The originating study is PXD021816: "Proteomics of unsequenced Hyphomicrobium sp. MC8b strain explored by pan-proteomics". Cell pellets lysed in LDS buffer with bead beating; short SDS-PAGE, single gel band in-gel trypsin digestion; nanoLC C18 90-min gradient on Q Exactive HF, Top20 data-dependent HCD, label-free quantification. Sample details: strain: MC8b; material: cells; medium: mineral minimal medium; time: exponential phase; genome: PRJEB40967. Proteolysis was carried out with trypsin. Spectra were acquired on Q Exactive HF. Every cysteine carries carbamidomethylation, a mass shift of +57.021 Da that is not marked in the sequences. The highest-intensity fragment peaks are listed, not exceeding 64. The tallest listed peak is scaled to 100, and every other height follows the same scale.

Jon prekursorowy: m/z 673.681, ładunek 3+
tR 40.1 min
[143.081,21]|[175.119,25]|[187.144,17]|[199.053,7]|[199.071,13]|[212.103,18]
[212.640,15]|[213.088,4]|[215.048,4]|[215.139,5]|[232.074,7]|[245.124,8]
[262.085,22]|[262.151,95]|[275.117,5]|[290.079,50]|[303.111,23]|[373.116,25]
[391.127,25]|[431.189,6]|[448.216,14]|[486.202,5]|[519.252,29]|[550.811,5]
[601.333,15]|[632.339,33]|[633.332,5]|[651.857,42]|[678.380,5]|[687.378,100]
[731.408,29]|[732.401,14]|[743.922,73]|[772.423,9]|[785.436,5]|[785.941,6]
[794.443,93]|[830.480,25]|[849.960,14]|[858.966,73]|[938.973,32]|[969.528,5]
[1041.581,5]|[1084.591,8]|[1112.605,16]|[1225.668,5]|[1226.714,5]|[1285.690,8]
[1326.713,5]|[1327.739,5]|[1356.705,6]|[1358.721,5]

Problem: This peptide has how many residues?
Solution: 19 amino acid residues.

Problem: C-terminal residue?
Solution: R, that is, arginine.

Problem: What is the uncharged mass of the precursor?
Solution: Evaluating 3 × (m/z − 1.00728) gives 2018.021 Da.

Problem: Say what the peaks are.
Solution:
b(2): 143.08
y(1): 175.12
int(TL-CO): 187.14
int(TL): 215.14
int(AC): 232.07
y(2)-NH3: 245.12
int(CE-CO): 262.09
y(2): 262.15
a(3): 275.12
int(CE): 290.08
b(3): 303.11
int(CET-H2O): 373.12
int(CET): 391.13
y(4)-NH3: 431.19
y(4): 448.22
y(5): 519.25
y(10)++: 550.81
y(11)++: 601.33
y(6): 632.34
y(12)++: 651.86
y(13)-H2O++: 678.38
y(13)++: 687.38
y(7): 731.41
y(14)++: 743.92
y(15)-H2O++: 785.44
y(15)-NH3++: 785.94
y(15)++: 794.44
y(8): 830.48
y(16)-H2O++: 849.96
y(16)++: 858.97
y(17)++: 938.97
y(12)-NH3: 1285.69
y(13)-NH3: 1356.71

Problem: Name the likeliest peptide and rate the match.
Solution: AACETLATTNRVVIAGESR - 99%

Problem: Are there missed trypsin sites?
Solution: 1 in total, after R11.

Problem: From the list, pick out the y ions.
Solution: y1, y2, y4, y5, y6, y7, y8, y10, y11, y12, y13, y14, y15, y16 and y17.